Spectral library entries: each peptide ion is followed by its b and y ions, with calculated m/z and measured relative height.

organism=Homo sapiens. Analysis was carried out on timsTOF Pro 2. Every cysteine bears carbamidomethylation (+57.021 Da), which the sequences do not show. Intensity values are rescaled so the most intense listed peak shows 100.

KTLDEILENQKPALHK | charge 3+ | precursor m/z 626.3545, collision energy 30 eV
* 705.3854 = 100 b12^2
* 1064.5847 = 99 y9
* 565.3456 = 96 y5
* 532.7960 = 91 y9^2
* 645.8801 = 67 y11^2
* 528.7822 = 66 b9^2
* 942.5142 = 62 b8
* 693.4406 = 61 y6
* 587.3035 = 55 b5
* 1056.5571 = 52 b9
* 397.2558 = 44 y3
* 935.5421 = 38 y8
* 458.2609 = 36 b4
* 874.9807 = 31 y15^2
* 700.3876 = 29 b6
* 468.2929 = 12 y4

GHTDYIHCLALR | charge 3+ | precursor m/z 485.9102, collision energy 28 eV
* 472.3242 = 100 y4
* 574.2256 = 85 b5
* 631.3215 = 81 y10^2
* 687.3097 = 77 b6
* 492.7032 = 74 b8^2
* 195.0876 = 72 b2
* 359.2401 = 68 y3
* 549.2453 = 68 b9^2
* 984.3992 = 68 b8
* 769.4138 = 62 y6
* 1045.5612 = 61 y8
* 385.2105 = 54 y6^2
* 641.3058 = 51 b11^2
* 412.6879 = 49 b7^2
* 882.4978 = 38 y7
* 580.7977 = 36 y9^2
* 288.2030 = 35 y2
* 632.3549 = 32 y5
* 411.1623 = 19 b4

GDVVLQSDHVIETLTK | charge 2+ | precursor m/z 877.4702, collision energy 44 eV
* 272.1241 = 100 b3
* 803.4873 = 48 y7
* 371.1925 = 43 b4
* 814.3941 = 41 b8
* 699.3672 = 37 b7
* 484.2766 = 34 b5
* 591.3348 = 33 y5
* 1270.6638 = 31 y11
* 704.4189 = 28 y6
* 1142.6052 = 25 y10
* 1163.6055 = 25 b11
* 462.2922 = 24 y4
* 1607.8275 = 24 b15
* 1482.8163 = 22 y13
* 1050.5215 = 19 b10
* 1292.6481 = 19 b12
* 612.3351 = 16 b6
* 1055.5731 = 8 y9
* 361.2445 = 7 y3
* 940.5462 = 7 y8
* 951.4531 = 7 b9
* 1383.7478 = 7 y12